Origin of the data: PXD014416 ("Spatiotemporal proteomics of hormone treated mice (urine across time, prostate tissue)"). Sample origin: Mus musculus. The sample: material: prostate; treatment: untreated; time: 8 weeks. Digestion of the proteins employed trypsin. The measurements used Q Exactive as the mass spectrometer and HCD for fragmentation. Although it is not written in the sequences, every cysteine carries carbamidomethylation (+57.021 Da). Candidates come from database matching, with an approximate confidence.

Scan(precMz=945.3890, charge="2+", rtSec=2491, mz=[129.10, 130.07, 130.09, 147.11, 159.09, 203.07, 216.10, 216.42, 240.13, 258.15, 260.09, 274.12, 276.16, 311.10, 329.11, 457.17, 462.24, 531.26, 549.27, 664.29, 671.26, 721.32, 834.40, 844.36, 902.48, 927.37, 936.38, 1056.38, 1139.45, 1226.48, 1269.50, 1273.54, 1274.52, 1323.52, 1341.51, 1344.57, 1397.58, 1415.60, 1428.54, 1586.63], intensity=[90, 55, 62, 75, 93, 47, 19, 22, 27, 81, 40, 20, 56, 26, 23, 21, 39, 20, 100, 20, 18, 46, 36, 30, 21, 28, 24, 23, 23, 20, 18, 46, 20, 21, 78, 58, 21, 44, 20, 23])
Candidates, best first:
- SDGSQAASSNELGDSWEK, carrying a sodium ion in place of a proton (+21.982 Da) at an undetermined site: 0.90
Source protein: Mucin-2 (Fcgbpl1, E9PVG8); Location: 986-1003
Annotation: y1 at 147.11; y2 at 276.16; y3 at 462.24; y4 at 549.27; y5 at 664.29; y6 at 721.32; y7 at 834.40; y11 at 1273.54; y12 at 1344.57; y13 at 1415.60; y16^2 at 844.36; b2 at 203.07; b3 at 260.09; b11 at 1056.38; b13 at 1226.48; b14 at 1341.51; b15 at 1428.54; y1-18 at 129.10; y1-17 at 130.09; y2-18 at 258.15; y4-18 at 531.26; y13-18 at 1397.58; b4-18 at 329.11; b5-18 at 457.17; b14-18 at 1323.52; prec-18^2 at 936.38; internal-SQ at 216.10; internal-SW at 274.12; immonium W at 159.09